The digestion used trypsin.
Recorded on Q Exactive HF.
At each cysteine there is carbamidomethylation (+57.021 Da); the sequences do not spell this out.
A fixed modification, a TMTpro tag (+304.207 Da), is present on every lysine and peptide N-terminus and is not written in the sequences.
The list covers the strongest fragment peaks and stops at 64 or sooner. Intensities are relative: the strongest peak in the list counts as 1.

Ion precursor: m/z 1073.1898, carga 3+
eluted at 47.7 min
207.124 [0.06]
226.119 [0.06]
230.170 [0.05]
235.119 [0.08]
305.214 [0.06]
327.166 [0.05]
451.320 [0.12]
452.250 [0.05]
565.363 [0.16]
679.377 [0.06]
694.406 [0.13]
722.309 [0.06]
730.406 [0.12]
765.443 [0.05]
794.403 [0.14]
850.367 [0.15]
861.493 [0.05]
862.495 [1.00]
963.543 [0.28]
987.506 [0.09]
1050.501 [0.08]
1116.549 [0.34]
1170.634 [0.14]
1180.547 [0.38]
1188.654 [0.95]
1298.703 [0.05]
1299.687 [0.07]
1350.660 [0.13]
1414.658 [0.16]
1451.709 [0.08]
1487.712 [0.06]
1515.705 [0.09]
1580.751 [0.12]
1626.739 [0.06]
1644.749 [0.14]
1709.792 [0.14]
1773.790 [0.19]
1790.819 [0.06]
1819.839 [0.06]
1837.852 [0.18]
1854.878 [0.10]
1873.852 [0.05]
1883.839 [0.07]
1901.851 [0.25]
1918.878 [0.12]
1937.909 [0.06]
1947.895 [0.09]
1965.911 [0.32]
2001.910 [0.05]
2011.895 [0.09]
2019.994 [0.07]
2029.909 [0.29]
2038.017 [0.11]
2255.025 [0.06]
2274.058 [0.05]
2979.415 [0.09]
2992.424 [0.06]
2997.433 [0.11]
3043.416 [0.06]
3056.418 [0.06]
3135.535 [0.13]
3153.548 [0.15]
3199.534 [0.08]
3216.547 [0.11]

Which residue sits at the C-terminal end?
Residue: lysine (K).

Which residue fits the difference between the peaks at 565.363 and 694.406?
They sit 129.043 apart, and that matches glutamate (E) (residue mass 129.043).

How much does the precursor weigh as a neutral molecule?
From (m/z − 1.00728) × 3 we get 3216.548 Da.

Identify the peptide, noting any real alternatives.
M[Oxidation]QVDQEEPHTEEQQPQTPAENK
Confidence in the match: 99%

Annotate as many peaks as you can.
y5+: 862.495
y8+: 1188.654
b7+: 1180.547
b7-CH4SO+: 1116.549
b14-CH4SO+: 1965.911
b14+: 2029.909
y6+: 963.543
b13+: 1901.851
b12+: 1773.790
b13-CH4SO+: 1837.852
y2+: 565.363
b9+: 1414.658
b12-CH4SO+: 1709.792
y8-H2O+: 1170.634
b11+: 1644.749
b4+: 794.403
y3+: 694.406
b9-CH4SO+: 1350.660
b4-CH4SO+: 730.406
y1+: 451.320
b11-CH4SO+: 1580.751
y15+: 2038.017
b10+: 1515.705
b14-H2O+: 2011.895
b6-CH4SO+: 987.506
int(PH): 235.119
b10-CH4SO+: 1451.709
b13-H2O+: 1883.839
y9-NH3+: 1299.687
y15-H2O+: 2019.994
int(PHTEEQ): 722.309
b3+: 679.377
a10+: 1487.712
intact tag: 305.214
int(QP): 226.119
int(PH-CO): 207.124
b11-H2O+: 1626.739
b16+: 2255.025
y4+: 765.443
int(PQT): 327.166
a14+: 2001.910
y9-H2O+: 1298.703
b1+: 452.250
a13+: 1873.852

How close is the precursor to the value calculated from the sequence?
The error is -0.5 ppm, given a calculated m/z of 1073.1903.